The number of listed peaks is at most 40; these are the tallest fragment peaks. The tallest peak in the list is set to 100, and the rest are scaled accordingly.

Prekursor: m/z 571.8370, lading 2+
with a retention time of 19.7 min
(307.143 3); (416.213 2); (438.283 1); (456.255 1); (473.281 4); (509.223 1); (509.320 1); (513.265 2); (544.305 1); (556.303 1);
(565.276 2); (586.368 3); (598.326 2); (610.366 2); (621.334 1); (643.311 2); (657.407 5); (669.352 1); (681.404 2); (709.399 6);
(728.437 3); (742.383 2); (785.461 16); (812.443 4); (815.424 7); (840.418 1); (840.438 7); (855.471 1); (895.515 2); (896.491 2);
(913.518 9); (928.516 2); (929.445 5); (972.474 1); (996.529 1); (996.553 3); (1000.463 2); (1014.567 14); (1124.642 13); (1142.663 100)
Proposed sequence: KTQGAAINALR
Confidence: 99%
Alternative assignments: none
Elemental formula: C48H87N17O15; Share of listed intensity explained: 67%; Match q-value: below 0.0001; Protein's organism: Caulobacter vibrioides; Precursor neutral mass: 1141.659 Da; Residues the ladder does not order: N8-A9, L10-R11
Fragment ions:
(307.143 3) "none"; (416.213 2) "none"; (438.283 1) "none"; (456.255 1) "y4-NH3"; (473.281 4) "y4"; (509.223 1) "none"; (509.320 1) "none"; (513.265 2) "none"; (544.305 1) "none"; (556.303 1) "none";
(565.276 2) "none"; (586.368 3) "y5"; (598.326 2) "none"; (610.366 2) "none"; (621.334 1) "none"; (643.311 2) "none"; (657.407 5) "y6"; (669.352 1) "none"; (681.404 2) "none"; (709.399 6) "none";
(728.437 3) "y7"; (742.383 2) "none"; (785.461 16) "y8"; (812.443 4) "none"; (815.424 7) "none"; (840.418 1) "none"; (840.438 7) "none"; (855.471 1) "b9"; (895.515 2) "none"; (896.491 2) "y9-NH3";
(913.518 9) "y9"; (928.516 2) "none"; (929.445 5) "none"; (972.474 1) "none"; (996.529 1) "none"; (996.553 3) "y10-H2O"; (1000.463 2) "none"; (1014.567 14) "y10"; (1124.642 13) "none"; (1142.663 100) "parent"

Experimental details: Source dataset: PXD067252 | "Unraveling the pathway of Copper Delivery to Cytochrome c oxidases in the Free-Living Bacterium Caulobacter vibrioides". Derived from Caulobacter vibrioides NA1000. The sample: strain: NA1000; material: whole cells. Proteolysis: trypsin. For these measurements the instrument was timsTOF Pro.